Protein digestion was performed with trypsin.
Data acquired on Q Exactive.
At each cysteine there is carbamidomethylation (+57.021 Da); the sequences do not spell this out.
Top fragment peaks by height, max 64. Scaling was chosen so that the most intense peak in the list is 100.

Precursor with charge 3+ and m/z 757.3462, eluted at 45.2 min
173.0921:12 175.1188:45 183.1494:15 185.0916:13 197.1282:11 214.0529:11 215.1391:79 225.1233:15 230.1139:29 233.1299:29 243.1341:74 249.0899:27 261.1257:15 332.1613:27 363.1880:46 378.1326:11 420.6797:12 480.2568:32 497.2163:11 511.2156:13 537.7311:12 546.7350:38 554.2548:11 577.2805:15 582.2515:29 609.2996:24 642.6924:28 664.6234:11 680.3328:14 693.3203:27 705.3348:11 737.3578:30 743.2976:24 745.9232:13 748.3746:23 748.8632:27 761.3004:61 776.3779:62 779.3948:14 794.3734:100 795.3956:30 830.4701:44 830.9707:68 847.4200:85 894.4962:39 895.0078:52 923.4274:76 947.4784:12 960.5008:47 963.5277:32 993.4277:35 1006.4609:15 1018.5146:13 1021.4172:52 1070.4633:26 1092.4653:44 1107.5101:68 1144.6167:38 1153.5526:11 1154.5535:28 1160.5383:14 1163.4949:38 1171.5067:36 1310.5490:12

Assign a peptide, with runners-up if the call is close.
ADRDESSPYAAM(ox)LAAQDVSEK
Confidence in the match: 99%

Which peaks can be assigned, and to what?
173.0921: y(3)-H2O++ | 332.1613: int. PYA | 363.1880: y(3) | 420.6797: b(8)-H2O++ | 511.2156: b(9)++ | 537.7311: b(10)-H2O++ | 546.7350: b(10)++ | 577.2805: y(5) | 582.2515: b(11)++ | 705.3348: y(6) | 743.2976: b(7)-H2O | 761.3004: b(7) | 776.3779: y(7) | 847.4200: y(8) | 960.5008: y(9) | 993.4277: a(9) | 1021.4172: b(9) | 1092.4653: b(10) | 1163.4949: b(11) | 1310.5490: b(12)

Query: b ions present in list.
b7, b9, b10, b11 and b12.

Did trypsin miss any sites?
Missed sites: 1, after R3.

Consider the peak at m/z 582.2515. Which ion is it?
The peak at m/z 582.2515 is assigned to b(11)++, which represents the first 11 residues (ADRDESSPYAA), charge 2+.